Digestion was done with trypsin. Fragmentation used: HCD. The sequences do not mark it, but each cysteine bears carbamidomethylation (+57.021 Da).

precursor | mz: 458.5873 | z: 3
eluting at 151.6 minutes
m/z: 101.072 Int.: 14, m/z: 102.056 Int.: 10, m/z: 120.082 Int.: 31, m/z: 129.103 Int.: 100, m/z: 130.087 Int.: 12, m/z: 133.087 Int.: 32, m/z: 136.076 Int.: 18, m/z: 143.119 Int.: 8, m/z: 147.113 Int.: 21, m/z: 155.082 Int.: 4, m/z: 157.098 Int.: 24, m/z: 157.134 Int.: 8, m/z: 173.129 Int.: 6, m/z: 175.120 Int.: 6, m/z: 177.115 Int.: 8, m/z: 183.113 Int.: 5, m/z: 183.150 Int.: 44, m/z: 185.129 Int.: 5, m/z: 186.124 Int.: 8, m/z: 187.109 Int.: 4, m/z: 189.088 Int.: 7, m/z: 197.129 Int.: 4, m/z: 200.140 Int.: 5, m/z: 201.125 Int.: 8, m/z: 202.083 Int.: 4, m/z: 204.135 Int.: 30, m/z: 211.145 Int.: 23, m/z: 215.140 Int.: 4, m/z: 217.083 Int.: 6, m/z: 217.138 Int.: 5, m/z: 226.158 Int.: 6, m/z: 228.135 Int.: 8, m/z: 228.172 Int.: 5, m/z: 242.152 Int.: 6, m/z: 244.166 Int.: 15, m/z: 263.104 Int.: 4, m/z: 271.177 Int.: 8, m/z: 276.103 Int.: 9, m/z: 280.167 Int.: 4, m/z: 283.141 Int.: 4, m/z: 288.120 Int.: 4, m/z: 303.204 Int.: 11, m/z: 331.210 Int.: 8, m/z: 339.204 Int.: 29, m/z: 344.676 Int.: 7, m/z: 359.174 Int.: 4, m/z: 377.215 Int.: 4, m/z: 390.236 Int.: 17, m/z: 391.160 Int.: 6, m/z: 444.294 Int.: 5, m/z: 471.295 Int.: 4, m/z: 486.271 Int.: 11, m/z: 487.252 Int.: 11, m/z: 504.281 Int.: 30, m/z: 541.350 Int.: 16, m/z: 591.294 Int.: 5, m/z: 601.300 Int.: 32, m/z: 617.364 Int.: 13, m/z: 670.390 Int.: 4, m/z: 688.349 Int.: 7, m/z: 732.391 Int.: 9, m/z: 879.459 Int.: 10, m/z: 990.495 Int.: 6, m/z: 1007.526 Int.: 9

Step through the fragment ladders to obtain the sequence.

The precursor ion (m/z 458.5873, charge 3+) has a neutral mass of 1372.740 Da.

y ladder as read from the C-terminus, with water plus a proton (19.018) as the base:
y1 147.113: +128.095 = K
y2 204.135: +57.022 = G
y3 303.204: +99.069 = V
y4 390.236: +87.032 = S
y5 504.281: +114.045 = N
y6 617.364: +113.083 = L/I
y7 732.391: +115.027 = D
y8 879.459: +147.068 = F
y9 1007.526: +128.067 = Q
MH+ exceeds the last y ion by 366.22, corresponding to residues left unassigned

Combined: <366.22>QFDLNSVGK. These steps give only the mass of each gap. Leu and Ile weigh the same, so both are written L.

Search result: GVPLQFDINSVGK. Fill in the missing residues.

Gap 366.22 -> GVPL (366.227)
Calculated mass 1372.735 Da; observed 1372.740 Da.

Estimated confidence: 99%
Fragment annotation:
101.072  imm(Q)
120.082  imm(F)
129.103  a2
130.087  y1-NH3
147.113  y1
157.098  b2
183.150  PL-CO internal
186.124  y2-H2O
187.109  y2-NH3
197.129  VP internal
200.140  IN-CO internal
202.083  NS internal
204.135  y2
211.145  PL internal
226.158  a3
228.135  IN internal
242.152  LQ internal
263.104  FD internal
303.204  y3
339.204  PLQ internal
390.236  y4
391.160  QFD internal
486.271  y5-H2O
487.252  y5-NH3
504.281  y5
601.300  PLQFD internal
617.364  y6
732.391  y7
879.459  y8
990.495  y9-NH3
1007.526  y9